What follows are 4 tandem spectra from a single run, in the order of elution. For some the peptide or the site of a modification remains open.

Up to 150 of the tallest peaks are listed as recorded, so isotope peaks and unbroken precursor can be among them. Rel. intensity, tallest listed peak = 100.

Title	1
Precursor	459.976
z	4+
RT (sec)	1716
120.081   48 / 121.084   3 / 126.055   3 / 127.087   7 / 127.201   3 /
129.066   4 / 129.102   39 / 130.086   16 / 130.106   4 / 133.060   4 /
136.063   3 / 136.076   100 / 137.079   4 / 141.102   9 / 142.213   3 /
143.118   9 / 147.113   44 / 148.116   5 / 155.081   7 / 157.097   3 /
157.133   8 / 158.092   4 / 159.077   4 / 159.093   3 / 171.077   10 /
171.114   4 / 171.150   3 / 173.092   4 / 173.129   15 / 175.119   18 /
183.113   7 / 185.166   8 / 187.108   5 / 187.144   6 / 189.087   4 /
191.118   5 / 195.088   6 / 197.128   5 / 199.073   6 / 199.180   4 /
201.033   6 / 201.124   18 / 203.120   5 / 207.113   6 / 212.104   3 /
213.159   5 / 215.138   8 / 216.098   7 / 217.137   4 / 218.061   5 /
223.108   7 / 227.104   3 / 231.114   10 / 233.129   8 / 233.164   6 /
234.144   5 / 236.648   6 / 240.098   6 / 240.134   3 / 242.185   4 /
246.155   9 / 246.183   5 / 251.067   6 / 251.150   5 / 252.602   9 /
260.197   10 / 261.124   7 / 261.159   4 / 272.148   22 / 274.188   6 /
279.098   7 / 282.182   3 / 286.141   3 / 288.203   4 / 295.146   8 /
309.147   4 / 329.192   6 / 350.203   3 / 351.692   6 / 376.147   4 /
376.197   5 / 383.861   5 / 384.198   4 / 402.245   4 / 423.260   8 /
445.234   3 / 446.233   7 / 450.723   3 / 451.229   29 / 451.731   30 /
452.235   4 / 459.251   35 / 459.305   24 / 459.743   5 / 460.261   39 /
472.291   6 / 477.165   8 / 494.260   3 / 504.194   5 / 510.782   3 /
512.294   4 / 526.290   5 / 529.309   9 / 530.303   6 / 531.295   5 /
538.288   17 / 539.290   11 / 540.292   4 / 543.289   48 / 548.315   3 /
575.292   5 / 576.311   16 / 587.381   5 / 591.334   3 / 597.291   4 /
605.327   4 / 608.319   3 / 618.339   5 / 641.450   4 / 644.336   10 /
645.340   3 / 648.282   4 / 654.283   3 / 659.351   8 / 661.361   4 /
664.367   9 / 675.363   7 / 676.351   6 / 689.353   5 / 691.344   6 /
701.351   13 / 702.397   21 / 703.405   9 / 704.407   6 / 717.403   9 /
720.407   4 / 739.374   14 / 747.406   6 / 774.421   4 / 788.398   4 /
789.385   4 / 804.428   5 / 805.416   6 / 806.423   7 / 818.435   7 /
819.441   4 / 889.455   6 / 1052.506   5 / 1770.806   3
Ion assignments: 175.12 is y1 | 274.19 is y2 | 512.29 is y4 | 675.36 is y5 | 774.42 is y6 | 889.46 is y7 | 445.23 is y7²⁺ | 1052.51 is y8 | 575.29 is y9²⁺ | 383.86 is y9³⁺ | 195.09 is b2 | 504.19 is b5 | 252.60 is b5²⁺ | 309.15 is b6²⁺ | 158.09 is y1-NH3 | 136.08 is Imm-Y | 137.08 is Imm-Y M+1 | 384.20 is y9³⁺ M+1
Matches:
  GHGHDLAPYDVYHTVR (0.99)
Intensity explained: 15%

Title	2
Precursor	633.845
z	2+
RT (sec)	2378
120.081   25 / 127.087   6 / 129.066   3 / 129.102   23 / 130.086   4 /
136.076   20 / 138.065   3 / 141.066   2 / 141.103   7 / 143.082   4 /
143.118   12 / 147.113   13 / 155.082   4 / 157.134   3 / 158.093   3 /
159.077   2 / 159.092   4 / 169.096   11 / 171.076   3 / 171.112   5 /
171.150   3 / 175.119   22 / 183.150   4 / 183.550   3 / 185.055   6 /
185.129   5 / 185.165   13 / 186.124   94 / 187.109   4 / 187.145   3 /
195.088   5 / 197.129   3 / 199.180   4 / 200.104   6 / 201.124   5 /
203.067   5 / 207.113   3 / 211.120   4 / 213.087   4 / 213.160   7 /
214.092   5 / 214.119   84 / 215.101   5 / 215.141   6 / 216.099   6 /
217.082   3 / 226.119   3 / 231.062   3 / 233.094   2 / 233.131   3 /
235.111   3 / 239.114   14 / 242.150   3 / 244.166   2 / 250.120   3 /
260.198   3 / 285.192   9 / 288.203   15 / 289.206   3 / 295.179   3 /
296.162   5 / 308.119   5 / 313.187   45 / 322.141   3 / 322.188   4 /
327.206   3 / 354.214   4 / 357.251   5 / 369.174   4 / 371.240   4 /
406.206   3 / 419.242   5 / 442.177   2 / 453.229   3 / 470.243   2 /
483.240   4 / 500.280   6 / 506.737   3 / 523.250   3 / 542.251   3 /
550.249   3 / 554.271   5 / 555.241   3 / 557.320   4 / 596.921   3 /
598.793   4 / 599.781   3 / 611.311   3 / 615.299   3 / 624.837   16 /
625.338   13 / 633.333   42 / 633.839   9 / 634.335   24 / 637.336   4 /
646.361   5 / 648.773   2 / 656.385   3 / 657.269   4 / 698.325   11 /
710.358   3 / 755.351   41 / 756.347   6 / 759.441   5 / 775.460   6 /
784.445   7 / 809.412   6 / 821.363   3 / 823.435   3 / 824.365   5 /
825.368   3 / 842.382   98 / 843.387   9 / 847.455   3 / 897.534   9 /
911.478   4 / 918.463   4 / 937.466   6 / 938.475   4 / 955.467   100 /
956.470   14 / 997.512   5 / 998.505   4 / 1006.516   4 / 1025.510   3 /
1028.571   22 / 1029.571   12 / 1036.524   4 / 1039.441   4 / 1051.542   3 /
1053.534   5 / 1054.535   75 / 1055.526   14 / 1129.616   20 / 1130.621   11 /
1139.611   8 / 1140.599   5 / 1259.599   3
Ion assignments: 175.12 is y1 | 371.24 is y3 | 557.32 is y4 | 656.39 is y5 | 784.45 is y6 | 897.53 is y7 | 1028.57 is y8 | 1129.62 is y9 | 239.11 is b2 | 483.24 is b4 | 710.36 is b6 | 158.09 is y1-NH3 | 354.21 is y3-NH3 | 211.12 is a2 | 624.84 is parent-H2O²⁺ | 633.84 is parent²⁺ | 159.09 is Imm-W | 625.34 is parent-H2O²⁺ M+1 | 1029.57 is y8 M+1 | 1130.62 is y9 M+1
Matches:
  HTMLQVWPVR (0.90)
Intensity explained: 14%
Likely co-fragmented peptide: NVVLSGGSTMFR, charge 2, m/z 634.33; its peaks: 214.12 is b2 | 313.19 is b3 | 322.19 is y2 | 453.23 is y3 | 698.33 is y6 | 755.35 is y7 | 842.38 is y8 | 955.47 is y9 | 1054.54 is y10

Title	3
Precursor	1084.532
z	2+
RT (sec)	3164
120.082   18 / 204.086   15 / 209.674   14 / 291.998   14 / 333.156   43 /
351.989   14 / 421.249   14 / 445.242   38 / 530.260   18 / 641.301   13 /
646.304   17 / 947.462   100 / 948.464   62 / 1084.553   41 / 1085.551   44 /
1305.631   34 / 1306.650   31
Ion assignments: 445.24 is y4 | 947.46 is y9 | 1305.63 is y13 | 333.16 is b3 | 530.26 is b5-NH3 | 120.08 is Imm-F | 948.46 is y9 M+1
Matches:
  QGFLTC(cam)GVSTGLPGFSNPNSK (0.45)
  QGFITC(cam)GVSTGLPGFSNPNSK (0.45)
I/L variants: identical fragment masses.

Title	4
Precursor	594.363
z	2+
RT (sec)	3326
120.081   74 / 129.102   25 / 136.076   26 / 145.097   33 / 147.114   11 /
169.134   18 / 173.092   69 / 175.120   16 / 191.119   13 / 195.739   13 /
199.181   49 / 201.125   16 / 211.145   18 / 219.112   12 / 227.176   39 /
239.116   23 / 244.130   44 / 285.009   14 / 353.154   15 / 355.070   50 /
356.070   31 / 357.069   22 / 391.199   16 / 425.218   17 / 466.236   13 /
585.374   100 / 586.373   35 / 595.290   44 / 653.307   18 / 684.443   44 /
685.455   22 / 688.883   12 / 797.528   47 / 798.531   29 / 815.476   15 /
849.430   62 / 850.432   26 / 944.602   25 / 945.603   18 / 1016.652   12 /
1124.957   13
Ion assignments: 175.12 is y1 | 585.37 is y5 | 684.44 is y6 | 797.53 is y7 | 944.60 is y8 | 173.09 is b2 | 244.13 is b3 | 391.20 is b4 | 145.10 is a2 | 191.12 is int(AF-CO) | 199.18 is int(IL-CO) | 201.13 is int(LS) | 211.15 is int(PI) | 219.11 is int(AF) | 227.18 is int(IL) | 120.08 is Imm-F | 586.37 is y5 M+1 | 798.53 is y7 M+1 | 945.60 is y8 M+1
Matches:
  TAAFLVPILSR (0.99)
Intensity explained: 58%

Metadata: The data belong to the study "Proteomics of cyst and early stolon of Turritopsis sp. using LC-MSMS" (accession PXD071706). Experimental condition: organism: Turritopsis sp; material: early stolon; treatment: mechanical injury. Digested with trypsin. The measurements used LTQ Orbitrap as the mass spectrometer and HCD for fragmentation.